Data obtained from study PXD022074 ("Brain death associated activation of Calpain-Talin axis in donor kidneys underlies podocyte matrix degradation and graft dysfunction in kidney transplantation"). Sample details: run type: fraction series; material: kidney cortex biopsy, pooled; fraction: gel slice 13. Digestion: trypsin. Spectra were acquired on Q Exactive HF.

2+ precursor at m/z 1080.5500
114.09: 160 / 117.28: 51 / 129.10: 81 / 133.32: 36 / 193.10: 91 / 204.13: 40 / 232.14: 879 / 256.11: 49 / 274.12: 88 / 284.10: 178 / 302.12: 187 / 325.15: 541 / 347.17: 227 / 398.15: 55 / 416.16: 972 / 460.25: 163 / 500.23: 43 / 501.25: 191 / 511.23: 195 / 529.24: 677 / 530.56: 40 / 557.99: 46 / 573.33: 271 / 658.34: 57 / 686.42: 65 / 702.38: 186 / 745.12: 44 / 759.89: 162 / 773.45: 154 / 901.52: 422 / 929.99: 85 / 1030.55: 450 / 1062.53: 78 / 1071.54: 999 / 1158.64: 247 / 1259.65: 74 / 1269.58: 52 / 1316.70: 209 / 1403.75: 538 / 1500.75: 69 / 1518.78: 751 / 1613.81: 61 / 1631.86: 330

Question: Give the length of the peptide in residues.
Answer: 20 amino acid residues.

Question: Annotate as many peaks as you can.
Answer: y2+ at 232.14; y3+ at 347.17; y4+ at 460.25; y5+ at 573.33; y6+ at 686.42; y7+ at 773.45; y9+ at 901.52; y10+ at 1030.55; y11+ at 1158.64; y14+ at 1403.75; y14++ at 702.38; y15+ at 1518.78; y15++ at 759.89; y16+ at 1631.86; y18++ at 929.99; b2+ at 302.12; b3+ at 416.16; b4+ at 529.24; y15-H2O+ at 1500.75; b2-H2O+ at 284.10; b3-H2O+ at 398.15; b4-H2O+ at 511.23; a1+ at 114.09; a2+ at 274.12; a4+ at 501.25; parent-H2O++ at 1071.54

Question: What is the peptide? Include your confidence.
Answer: [Acetyl]-VC[Carbamidomethyl]NLIDSGTKEGASILLDGR
Estimated confidence: 0.85

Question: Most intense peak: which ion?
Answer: What appears at m/z 1071.54 is parent-H2O++, namely the whole peptide after loss of water.

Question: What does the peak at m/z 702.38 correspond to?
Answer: What appears at m/z 702.38 is y14++, namely the last 14 residues (SGTKEGASILLDGR), charge 2+.

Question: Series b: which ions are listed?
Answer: b2, b3 and b4.

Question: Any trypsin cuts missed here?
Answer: 1 altogether: after K10.